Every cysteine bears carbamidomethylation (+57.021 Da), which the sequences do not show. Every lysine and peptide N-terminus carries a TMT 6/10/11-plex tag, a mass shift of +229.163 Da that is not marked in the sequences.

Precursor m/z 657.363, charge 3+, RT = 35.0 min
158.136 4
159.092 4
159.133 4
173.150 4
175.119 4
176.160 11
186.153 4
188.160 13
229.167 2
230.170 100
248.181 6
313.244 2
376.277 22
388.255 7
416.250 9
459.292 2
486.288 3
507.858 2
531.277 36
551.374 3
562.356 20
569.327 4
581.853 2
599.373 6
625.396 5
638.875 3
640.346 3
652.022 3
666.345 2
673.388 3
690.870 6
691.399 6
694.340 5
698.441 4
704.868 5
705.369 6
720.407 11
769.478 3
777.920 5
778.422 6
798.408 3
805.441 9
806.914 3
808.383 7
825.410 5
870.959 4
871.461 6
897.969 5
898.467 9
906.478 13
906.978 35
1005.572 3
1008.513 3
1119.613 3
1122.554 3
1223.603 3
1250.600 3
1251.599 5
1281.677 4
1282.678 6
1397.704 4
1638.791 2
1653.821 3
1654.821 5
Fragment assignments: y1 at 376.277 | y2 at 562.356 | y3 at 691.399 | y4 at 805.441 | y5 2+ at 581.853 | y6 2+ at 638.875 | y7 2+ at 720.407 | y8 2+ at 777.920 | b1 at 416.250 | b2 at 531.277 | b3 at 694.340 | b4 at 808.383 | b6 2+ at 640.346 | b7 2+ at 704.868 | y3-H2O at 673.388 | a1 at 388.255 | a3 at 666.345 | imm W at 159.092 | tag ion at 230.170 | b7 2+ isotope at 705.369 | y8 2+ isotope at 778.422
Peptide candidates: {"WDYNKNEWK": "99%"}
Modifications: only the fixed ones
Molecular formula: C84[13C]12H139N18[15N]3O23
Theoretical neutral mass: 1969.0666 Da
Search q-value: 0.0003
Observed mass: 1969.067 Da
Stretches of unproven order: none

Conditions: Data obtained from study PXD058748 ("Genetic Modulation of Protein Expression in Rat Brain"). Sample source (organism): Rattus norvegicus. The sample: material: whole brain. Proteolysis: trypsin. Mass spectrometer Orbitrap Fusion, fragmentation HCD.